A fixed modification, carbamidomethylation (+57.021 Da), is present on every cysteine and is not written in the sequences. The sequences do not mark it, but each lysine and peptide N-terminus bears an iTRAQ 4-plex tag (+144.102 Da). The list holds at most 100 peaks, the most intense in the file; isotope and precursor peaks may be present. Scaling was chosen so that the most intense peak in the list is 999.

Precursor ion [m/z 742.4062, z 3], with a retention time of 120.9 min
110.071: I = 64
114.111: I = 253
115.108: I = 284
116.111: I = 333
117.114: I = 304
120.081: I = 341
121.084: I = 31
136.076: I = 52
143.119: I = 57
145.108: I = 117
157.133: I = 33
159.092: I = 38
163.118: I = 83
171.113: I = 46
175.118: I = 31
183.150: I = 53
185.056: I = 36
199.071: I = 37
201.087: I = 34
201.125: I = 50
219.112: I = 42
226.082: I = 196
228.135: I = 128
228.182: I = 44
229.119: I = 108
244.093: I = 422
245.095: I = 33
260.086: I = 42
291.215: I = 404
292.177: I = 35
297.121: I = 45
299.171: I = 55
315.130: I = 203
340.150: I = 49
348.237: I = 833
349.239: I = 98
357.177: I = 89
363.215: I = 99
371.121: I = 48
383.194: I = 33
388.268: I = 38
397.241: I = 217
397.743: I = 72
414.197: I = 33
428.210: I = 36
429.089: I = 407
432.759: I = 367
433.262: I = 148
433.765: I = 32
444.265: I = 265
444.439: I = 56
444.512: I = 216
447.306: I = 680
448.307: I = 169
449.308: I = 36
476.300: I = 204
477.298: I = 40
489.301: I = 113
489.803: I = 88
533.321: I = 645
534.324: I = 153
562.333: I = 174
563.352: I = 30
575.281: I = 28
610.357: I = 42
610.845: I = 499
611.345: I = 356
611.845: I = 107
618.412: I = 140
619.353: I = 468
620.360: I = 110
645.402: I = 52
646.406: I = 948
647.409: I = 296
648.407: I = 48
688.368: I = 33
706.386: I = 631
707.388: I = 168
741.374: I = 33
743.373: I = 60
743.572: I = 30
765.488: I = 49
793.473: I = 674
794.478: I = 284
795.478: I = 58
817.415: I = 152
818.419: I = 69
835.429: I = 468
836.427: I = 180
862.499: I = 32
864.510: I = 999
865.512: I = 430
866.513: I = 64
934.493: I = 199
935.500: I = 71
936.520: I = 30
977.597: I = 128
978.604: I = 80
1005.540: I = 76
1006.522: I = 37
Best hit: FALGIFAINEAVESGDVGK (prob. 99%)
Chemical formula: C96[13C]6H161N23[15N]2O30
Precursor error: -0.7 ppm
Intensity explained: 76%
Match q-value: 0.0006
Protein match: Ras GTPase-activating-like protein IQGAP1 (IQGAP1, P46940)
Species: Homo sapiens
Order not fixed by the main ion series: N9-E10
Identified fragments:
- reporter ion, 114.11
- reporter ion, 115.11
- reporter ion, 116.11
- reporter ion, 117.11
- F immonium, 120.08
- F immonium isotope, 121.08
- int(LG-CO), 143.12
- int(LG), 171.11
- int(EA), 201.09
- int(VE-CO), 201.13
- int(FA), 219.11
- int(NE-H2O), 226.08
- int(IN), 228.14
- int(VE), 229.12
- int(NE), 244.09
- int(NE) isotope, 245.10
- int(SGD), 260.09
- y1, 291.22
- b1, 292.18
- int(NEA-H2O), 297.12
- int(AIN), 299.17
- int(NEA), 315.13
- y2, 348.24
- y2 isotope, 349.24
- int(INE), 357.18
- b2, 363.22
- int(NEAV), 414.20
- y3, 447.31
- y3 isotope, 448.31
- y3 2nd isotope, 449.31
- b3, 476.30
- b4, 533.32
- b4 isotope, 534.32
- y4, 562.33
- a5, 618.41
- y5, 619.35
- y5 isotope, 620.36
- b5, 646.41
- b5 isotope, 647.41
- b5 2nd isotope, 648.41
- y6, 706.39
- y6 isotope, 707.39
- b6, 793.47
- b6 isotope, 794.48
- b6 2nd isotope, 795.48
- y7-H2O, 817.42
- y7-H2O isotope, 818.42
- y7, 835.43
- y7 isotope, 836.43
- b7, 864.51
- b7 isotope, 865.51
- b7 2nd isotope, 866.51
- y8, 934.49
- y8 isotope, 935.50
- b8, 977.60
- b8 isotope, 978.60
- y9, 1005.54

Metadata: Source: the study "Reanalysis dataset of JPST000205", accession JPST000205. Sample: Homo sapiens. Conditions of this sample: strain: HCT116; material: cells; health: colorectal cancer; itraq mix: metastatic clone (116, 117) vs non-metastatic parent clone (114, 115). Cleavage enzyme: trypsin. Acquired on LTQ Orbitrap Velos.